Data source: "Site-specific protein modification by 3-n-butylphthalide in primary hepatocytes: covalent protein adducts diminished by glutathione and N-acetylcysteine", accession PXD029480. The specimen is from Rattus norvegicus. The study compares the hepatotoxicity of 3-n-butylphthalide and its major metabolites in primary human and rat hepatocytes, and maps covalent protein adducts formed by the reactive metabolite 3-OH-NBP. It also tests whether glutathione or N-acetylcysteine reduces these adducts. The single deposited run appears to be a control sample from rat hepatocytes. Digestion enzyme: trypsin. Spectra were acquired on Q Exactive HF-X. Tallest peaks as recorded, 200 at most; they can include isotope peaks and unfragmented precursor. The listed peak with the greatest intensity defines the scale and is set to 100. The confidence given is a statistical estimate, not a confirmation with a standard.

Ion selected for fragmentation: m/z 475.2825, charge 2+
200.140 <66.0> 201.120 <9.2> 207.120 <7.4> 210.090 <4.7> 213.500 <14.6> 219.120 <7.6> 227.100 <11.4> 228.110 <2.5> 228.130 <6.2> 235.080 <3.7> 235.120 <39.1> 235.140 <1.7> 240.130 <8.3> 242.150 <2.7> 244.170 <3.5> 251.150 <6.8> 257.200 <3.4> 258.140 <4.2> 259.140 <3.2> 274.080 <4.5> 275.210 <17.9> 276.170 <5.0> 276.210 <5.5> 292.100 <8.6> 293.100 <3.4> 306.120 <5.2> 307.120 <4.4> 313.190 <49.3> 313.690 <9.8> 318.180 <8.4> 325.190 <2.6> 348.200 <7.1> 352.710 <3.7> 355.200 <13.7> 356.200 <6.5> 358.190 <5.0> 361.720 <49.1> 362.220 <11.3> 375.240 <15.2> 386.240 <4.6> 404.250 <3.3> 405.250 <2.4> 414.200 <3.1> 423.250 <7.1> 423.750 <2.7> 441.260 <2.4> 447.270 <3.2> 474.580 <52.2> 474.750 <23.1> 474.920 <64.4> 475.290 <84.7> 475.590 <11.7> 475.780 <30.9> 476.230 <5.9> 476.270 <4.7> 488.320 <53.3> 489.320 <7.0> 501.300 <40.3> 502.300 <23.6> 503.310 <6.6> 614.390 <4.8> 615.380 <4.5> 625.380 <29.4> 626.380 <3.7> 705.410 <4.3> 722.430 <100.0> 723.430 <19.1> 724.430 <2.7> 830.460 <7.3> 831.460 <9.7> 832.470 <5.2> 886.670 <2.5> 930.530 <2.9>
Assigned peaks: 276.17 -> y(2), 375.24 -> y(3), 488.32 -> y(4), 625.38 -> y(5), 313.19 -> y(5)++, 722.43 -> y(6), 361.72 -> y(6)++, 228.13 -> b(2), 325.19 -> b(3), 259.14 -> y(2)-NH3, 705.41 -> y(6)-NH3, 352.71 -> y(6)-H2O++, 200.14 -> a(2), 235.12 -> int(PH), 251.15 -> int(HL), 447.27 -> int(PHLV), 313.69 -> y(5)++ 13C, 362.22 -> y(6)++ 13C, 489.32 -> y(4) 13C, 626.38 -> y(5) 13C, 723.43 -> y(6) 13C, 724.43 -> y(6) 13C2
Sequences that fit:
  NLPHLVTR - 0.98
PTMs: none | Precursor mass error: -0.1 ppm | Matched intensity: 46% | Taxon: Rattus norvegicus | Neutral mass: 948.550 Da | Order taken from the database: N1-L2, T7-R8